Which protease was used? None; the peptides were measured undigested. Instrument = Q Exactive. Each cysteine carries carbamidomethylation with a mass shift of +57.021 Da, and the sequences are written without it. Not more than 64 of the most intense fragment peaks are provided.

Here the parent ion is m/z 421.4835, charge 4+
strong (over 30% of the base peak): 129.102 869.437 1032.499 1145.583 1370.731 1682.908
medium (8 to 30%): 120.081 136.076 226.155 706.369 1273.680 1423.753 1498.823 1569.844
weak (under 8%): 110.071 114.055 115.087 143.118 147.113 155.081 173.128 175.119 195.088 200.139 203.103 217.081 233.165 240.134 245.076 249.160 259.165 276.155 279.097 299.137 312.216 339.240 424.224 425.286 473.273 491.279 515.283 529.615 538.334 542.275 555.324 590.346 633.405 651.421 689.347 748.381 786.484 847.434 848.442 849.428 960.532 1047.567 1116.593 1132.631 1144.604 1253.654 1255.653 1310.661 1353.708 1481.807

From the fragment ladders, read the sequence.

The 4+ precursor at m/z 421.4835 corresponds to a neutral mass of 1681.905 Da.

The y ions, taken from the C-terminus, build up from water plus a proton (19.018):
y1 175.119: +156.101 = R
y? 706.369: +531.250 = a stretch of undetermined residues
y? 869.437: +163.068 = Y
y? 1032.499: +163.062 = Y
y? 1145.583: +113.084 = L/I
y? 1273.680: +128.097 = K
y? 1370.731: +97.051 = P
y? 1498.823: +128.092 = K
From: last y ion; to: whole peptide (MH+); difference: 184.09 = a gap consistent with P + S

Starting from a proton (1.007), the b series reads from the N-terminus:
b1 114.055: +113.048 = A with the terminal +42.01
b? 538.334: +424.279 = a stretch of undetermined residues
b? 651.421: +113.087 = L/I

The complement of y 1498.823 lies 71.04 from b 114.055: A

From these steps alone: (ac)-AAKPKLYY[531.250 Da]R. L stands for leucine or isoleucine, which have the same mass.

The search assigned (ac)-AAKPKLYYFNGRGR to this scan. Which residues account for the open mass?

531.250: FNGRG, 531.255 by calculation
The peptide's calculated mass is 1681.905 Da.

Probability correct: 99%
Marked peaks: 114.055 [b1], 120.081 [imm(F)], 136.076 [imm(Y)], 175.119 [y1], 200.139 [int AK], 226.155 [int KP], 339.240 [int PKL], 425.286 [int AKPK], 538.334 [b5], 542.275 [y5-NH3], 633.405 [b6-H2O], 651.421 [b6], 689.347 [y6-NH3], 706.369 [y6], 869.437 [y7], 1032.499 [y8], 1145.583 [y9], 1273.680 [y10], 1353.708 [y11-NH3], 1370.731 [y11], 1481.807 [y12-NH3], 1498.823 [y12], 1682.908 [prec]